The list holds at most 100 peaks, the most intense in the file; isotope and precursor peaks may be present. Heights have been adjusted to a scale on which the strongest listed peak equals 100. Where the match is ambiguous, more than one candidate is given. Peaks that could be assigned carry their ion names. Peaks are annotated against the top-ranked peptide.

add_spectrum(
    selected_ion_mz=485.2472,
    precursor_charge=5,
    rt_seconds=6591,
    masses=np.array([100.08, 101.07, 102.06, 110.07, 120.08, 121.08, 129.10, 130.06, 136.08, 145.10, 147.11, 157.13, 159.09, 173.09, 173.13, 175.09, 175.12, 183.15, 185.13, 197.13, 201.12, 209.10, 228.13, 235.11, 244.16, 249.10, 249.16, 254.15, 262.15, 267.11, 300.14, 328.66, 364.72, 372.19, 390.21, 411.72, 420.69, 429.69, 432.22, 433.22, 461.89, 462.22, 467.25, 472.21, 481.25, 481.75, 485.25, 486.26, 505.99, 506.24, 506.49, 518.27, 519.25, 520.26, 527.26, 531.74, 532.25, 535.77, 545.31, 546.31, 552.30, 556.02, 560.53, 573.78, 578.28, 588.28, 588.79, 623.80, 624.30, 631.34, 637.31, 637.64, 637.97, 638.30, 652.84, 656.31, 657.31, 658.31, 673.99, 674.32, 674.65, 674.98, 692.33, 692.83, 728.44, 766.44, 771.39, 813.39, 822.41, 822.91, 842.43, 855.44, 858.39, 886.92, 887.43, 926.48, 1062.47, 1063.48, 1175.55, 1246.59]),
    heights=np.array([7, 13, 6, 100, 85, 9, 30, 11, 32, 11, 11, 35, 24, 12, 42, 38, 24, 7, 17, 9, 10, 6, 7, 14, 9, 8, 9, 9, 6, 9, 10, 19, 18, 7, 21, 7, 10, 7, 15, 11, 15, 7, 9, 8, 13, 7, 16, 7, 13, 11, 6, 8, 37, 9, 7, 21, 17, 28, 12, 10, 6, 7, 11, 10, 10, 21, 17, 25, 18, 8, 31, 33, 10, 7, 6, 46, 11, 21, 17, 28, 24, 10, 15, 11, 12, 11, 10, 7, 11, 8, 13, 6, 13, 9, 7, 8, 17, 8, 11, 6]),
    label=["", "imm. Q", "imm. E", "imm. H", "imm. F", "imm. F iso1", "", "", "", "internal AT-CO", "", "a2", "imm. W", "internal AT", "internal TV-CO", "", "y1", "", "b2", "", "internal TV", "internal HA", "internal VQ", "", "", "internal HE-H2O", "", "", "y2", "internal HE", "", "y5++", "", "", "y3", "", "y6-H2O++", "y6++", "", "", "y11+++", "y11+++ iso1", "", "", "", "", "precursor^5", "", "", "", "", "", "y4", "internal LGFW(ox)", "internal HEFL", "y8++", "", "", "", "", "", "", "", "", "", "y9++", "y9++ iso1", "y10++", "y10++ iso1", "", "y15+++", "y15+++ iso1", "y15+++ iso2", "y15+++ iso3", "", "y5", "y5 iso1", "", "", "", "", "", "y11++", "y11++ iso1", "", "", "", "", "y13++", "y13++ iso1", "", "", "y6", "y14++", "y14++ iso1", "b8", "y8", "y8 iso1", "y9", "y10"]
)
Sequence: IATVQHEFLHALGFW(ox)HEQSR, fairly high, 90%
Mods: oxidation on W15; Chemical formula: C111H160N32O30; Monoisotopic mass: 2421.1978 Da; Share of listed intensity explained: 60%; Backbone bonds with an ion: 15 of 19; Neutral mass: 2421.200 Da; Order not shown by the fragments: I1-A2, T3-Q5, G13-F14

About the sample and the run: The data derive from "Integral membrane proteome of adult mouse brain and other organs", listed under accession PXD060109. The sample was obtained from Mus musculus. The sample: genotype: wild type; material: kidney; extract: integral membrane fraction (carbonate-extracted); time: adult. The peptides result from digestion with trypsin.